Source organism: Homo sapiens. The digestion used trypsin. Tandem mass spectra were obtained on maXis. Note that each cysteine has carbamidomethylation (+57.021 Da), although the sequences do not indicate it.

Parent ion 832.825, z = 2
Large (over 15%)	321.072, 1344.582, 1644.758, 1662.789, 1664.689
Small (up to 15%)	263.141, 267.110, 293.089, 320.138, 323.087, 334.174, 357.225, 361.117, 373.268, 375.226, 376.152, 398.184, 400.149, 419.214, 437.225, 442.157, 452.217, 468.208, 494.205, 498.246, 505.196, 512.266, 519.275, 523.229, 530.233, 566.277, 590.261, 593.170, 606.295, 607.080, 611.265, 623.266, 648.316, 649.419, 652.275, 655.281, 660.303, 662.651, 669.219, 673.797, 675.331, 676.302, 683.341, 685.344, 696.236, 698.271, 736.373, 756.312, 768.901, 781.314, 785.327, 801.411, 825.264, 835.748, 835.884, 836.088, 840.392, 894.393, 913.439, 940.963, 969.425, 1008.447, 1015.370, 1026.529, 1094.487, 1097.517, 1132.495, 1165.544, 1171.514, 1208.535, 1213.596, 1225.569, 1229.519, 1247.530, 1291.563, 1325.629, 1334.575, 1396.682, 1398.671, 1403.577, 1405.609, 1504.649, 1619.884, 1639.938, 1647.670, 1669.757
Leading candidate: CCPDYESFCAEVK, confident
Chemical formula: C69H101N17O25S3; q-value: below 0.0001; Source protein: Isoform C of Proteoglycan 4 (PRG4, Q92954-3)
Annotation: 375.226 is y3 +EVK, 606.295 is y5 +CA, 840.392 is y7 +SF, 969.425 is y8 +E, 1132.495 is y9 +Y, 1247.530 is y10 +D, 1344.582 is y11 +P, 321.072 is b2 +CC, 825.264 is b6, 1229.519 is y10-H2O, 361.117 is int CAE, 376.152 is int PDY, 505.196 is int PDYE